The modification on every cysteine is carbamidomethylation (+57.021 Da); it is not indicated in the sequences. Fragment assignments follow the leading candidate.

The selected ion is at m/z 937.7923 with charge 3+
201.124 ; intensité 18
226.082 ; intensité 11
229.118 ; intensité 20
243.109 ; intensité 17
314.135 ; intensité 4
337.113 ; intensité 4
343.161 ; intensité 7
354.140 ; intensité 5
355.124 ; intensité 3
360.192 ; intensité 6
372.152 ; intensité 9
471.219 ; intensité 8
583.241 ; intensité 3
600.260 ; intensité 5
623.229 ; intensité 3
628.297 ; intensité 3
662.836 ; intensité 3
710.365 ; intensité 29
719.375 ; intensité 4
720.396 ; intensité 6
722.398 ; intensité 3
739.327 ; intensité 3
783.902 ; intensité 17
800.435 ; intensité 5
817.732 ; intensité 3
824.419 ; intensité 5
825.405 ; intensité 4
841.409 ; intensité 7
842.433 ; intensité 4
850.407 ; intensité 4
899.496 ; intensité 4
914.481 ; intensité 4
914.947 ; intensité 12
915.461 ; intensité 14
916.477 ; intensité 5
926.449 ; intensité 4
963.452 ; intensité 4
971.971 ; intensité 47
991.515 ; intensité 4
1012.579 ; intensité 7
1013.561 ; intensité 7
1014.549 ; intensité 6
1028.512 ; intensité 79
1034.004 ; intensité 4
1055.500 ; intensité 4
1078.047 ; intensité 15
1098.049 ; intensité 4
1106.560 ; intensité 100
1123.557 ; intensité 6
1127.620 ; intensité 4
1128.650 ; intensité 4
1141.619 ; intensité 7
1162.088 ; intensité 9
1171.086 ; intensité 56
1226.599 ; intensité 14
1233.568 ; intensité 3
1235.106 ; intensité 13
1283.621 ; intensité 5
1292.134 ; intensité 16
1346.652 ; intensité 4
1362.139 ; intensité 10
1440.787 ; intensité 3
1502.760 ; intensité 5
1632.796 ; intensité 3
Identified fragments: 710.365 y6 | 825.405 y7 +D | 926.449 y8 +T | 662.836 y11(2+) +LRE | 719.375 y12(2+) +I | 783.902 y13(2+) +E | 841.409 y14(2+) +D | 914.947 y15(2+) +F | 971.971 y16(2+) +N | 1028.512 y17(2+) +L | 1078.047 y18(2+) +V | 1106.560 y19(2+) +G | 1171.086 y20(2+) +E | 1235.106 y21(2+) +Q | 1292.134 y22(2+) +N | 229.118 b2 +VE | 343.161 b3 +N | 471.219 b4 +Q | 600.260 b5 +E | 1283.621 b22(2+) | 963.452 y16-17(2+) | 1098.049 y19-17(2+) | 1162.088 y20-18(2+) | 1226.599 y21-17(2+) | 583.241 b5-17 | 739.327 b7-17 | 201.124 a2 | 243.109 internal-NQ | 354.140 internal-ENQ-18 | 372.152 internal-ENQ
Proposed peptides:
  VENQEGVLNFDEILRETDAFM(+15.99)VAR 50%
  VENQEGVINFDEILRETDAFM(+15.99)VAR 50%
Leucine and isoleucine cannot be told apart here.
Observed mass: 2810.355 Da

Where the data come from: Enzymatic digestion was performed using trypsin. The peptides were measured on Q Exactive HF.